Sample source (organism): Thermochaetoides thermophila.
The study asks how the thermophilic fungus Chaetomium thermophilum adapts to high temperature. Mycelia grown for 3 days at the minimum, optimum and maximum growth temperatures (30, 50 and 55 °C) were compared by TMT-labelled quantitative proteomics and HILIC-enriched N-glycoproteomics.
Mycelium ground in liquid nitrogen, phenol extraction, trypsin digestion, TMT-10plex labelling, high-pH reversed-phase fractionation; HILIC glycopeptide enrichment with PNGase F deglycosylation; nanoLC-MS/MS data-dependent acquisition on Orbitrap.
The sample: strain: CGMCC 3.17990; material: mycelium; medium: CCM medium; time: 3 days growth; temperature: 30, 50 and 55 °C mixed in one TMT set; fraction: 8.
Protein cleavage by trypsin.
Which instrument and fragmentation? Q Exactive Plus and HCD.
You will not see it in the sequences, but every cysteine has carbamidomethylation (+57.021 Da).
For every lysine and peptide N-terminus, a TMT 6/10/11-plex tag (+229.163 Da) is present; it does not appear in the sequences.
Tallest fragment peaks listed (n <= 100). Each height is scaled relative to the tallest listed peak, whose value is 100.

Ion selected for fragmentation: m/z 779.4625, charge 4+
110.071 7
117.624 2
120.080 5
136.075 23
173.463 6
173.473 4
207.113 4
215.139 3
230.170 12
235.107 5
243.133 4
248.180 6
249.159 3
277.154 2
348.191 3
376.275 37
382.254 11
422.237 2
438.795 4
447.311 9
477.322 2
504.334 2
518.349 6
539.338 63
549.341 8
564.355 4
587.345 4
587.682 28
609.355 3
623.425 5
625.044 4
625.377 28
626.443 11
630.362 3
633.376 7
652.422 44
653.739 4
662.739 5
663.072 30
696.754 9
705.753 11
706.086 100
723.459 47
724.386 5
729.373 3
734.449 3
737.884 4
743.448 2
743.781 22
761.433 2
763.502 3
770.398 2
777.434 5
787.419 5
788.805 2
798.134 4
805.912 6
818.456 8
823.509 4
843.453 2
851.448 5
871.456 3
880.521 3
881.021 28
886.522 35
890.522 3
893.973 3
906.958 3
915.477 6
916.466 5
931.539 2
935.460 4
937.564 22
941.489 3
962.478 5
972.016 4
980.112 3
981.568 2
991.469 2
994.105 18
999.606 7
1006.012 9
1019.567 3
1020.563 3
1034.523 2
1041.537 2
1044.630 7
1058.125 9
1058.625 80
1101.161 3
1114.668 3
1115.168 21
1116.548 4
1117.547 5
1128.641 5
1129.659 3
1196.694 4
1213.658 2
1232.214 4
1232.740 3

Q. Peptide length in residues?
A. The peptide is 19 residues long.

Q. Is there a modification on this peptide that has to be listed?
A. No, there is none to report.

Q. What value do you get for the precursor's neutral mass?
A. That works out to 3113.821 Da: (m/z − 1.00728) × 4.

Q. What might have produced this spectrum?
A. KLTSKPSTDDLLEIYALYK - very high

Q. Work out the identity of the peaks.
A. 706.086 = b13 3+, 1058.625 = b13 2+, 539.338 = y2, 723.459 = y4, 652.422 = y3, 376.275 = y1, 886.522 = y5, 663.072 = b12 3+, 587.682 = b10 3+, 881.021 = b10 2+, 625.377 = b11 3+, 136.075 = imm. Y, 937.564 = b11 2+, 743.781 = b14 3+, 1115.168 = b14 2+, 994.105 = b12 2+, 230.170 = intact tag, 549.341 = b9 3+, 999.606 = y6, 235.107 = internal YA, 1128.641 = y7, 623.425 = b5 2+, 243.133 = internal LE, 823.509 = b9 2+, 798.134 = b15 3+, 1196.694 = b15 2+, 1232.214 = b16 2+, 207.113 = internal YA-CO, 348.191 = internal IYA, 249.159 = internal IY-CO, 215.139 = internal LT, 277.154 = internal IY

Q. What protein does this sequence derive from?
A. Putative fatty acid binding protein (CTHT_0038410, G0S8K5, Chaetomium thermophilum), residues 17 to 35.

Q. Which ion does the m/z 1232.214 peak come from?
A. The peak at m/z 1232.214 is assigned to b16 2+, which represents the first 16 residues (KLTSKPSTDDLLEIYA), charge 2+.

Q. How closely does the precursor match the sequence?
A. m/z (calc) = 779.4673; error = -6.1 ppm.